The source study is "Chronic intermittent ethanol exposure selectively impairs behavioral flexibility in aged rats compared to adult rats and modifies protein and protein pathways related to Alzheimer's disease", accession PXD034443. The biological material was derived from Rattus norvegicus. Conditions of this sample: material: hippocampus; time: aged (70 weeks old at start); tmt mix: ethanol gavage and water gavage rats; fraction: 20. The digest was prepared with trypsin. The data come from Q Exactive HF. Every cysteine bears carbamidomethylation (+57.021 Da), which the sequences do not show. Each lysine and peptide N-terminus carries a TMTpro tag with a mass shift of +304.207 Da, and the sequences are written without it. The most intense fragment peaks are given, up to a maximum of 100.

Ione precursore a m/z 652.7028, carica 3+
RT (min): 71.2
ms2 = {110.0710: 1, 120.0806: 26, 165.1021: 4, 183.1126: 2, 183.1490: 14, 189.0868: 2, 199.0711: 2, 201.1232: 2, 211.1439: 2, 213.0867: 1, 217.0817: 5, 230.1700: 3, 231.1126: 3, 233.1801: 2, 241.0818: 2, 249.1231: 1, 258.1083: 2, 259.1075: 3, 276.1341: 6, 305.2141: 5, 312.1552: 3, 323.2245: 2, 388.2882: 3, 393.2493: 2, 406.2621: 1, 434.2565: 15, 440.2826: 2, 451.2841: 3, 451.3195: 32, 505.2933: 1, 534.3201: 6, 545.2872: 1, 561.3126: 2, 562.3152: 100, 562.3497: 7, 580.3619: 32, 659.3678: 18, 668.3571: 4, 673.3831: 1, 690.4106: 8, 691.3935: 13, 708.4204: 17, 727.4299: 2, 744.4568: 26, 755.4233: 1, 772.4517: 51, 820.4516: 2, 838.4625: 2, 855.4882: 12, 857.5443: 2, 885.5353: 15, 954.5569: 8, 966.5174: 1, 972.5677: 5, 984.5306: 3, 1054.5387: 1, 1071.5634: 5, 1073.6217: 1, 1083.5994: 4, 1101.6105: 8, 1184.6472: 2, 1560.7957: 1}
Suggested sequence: EQPILSEFQEK
Chance of being right: 99%
Not ruled out: -
Elemental formula: C76[13C]14H144N16[15N]4O27; Cleavages seen: 10 of 10
Interpreted peaks: 451.3195 y1+ +K, 580.3619 y2+ +E, 708.4204 y3+ +Q, 855.4882 y4+ +F, 984.5306 y5+ +E, 1071.5634 y6+ +S, 1184.6472 y7+ +L, 434.2565 b1+ +E, 562.3152 b2+ +Q, 659.3678 b3+ +P, 772.4517 b4+ +I, 885.5353 b5+ +L, 972.5677 b6+ +S, 1101.6105 b7+ +E, 562.3497 y2-H2O+, 690.4106 y3-H2O+, 691.3935 y3-NH3+, 838.4625 y4-NH3+, 966.5174 y5-H2O+, 1054.5387 y6-NH3+, 545.2872 b2-NH3+, 755.4233 b4-NH3+, 954.5569 b6-H2O+, 1083.5994 b7-H2O+, 406.2621 a1+, 534.3201 a2+, 744.4568 a4+, 857.5443 a5+, 1073.6217 a7+, 183.1126 LS-H2O internal, 183.1490 PI-CO internal, 189.0868 SE-CO internal, 199.0711 SE-H2O internal, 201.1232 LS internal, 211.1439 PI internal, 217.0817 SE internal, 258.1083 QE internal, 276.1341 FQ internal, 120.0806 immonium F, 305.2141 whole tag